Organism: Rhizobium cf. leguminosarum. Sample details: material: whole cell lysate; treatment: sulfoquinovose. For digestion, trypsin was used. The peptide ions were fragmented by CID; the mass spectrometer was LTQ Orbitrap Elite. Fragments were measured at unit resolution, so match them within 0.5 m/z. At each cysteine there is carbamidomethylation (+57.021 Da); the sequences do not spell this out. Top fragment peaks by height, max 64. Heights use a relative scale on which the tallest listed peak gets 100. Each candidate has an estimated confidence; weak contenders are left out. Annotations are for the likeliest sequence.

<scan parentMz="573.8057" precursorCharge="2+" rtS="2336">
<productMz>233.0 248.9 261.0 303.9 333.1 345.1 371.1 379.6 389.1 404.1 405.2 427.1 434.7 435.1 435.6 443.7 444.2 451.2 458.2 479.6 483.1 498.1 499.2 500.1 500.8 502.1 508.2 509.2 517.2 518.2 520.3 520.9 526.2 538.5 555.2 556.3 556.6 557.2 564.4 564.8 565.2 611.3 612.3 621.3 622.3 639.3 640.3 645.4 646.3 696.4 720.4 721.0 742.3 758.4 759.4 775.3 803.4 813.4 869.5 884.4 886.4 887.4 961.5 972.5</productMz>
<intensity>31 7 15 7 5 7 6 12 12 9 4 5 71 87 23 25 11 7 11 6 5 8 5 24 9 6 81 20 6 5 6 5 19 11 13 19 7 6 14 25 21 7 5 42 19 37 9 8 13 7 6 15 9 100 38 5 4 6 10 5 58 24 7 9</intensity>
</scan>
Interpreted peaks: 451.2 -> y3; 508.2 -> y4; 621.3 -> y5; 758.4 -> y6; 379.6 -> y6++; 886.4 -> y7; 443.7 -> y7++; 500.1 -> y8++; 261.0 -> b2; 389.1 -> b3; 526.2 -> b4; 639.3 -> b5; 696.4 -> b6; 972.5 -> b8; 371.1 -> b3-H2O; 233.0 -> a2; 611.3 -> a5; 564.8 -> parent-H2O++; 622.3 -> y5 M+1; 640.3 -> b5 M+1; 759.4 -> y6 M+1; 887.4 -> y7 M+1
Proposed peptide: FIQHLGFER
Conf.: 99%
Monoisotopic mass: 1145.5982 Da | Matched intensity: 54% | Bond coverage: 7 of 8 | Neutral mass: 1145.597 Da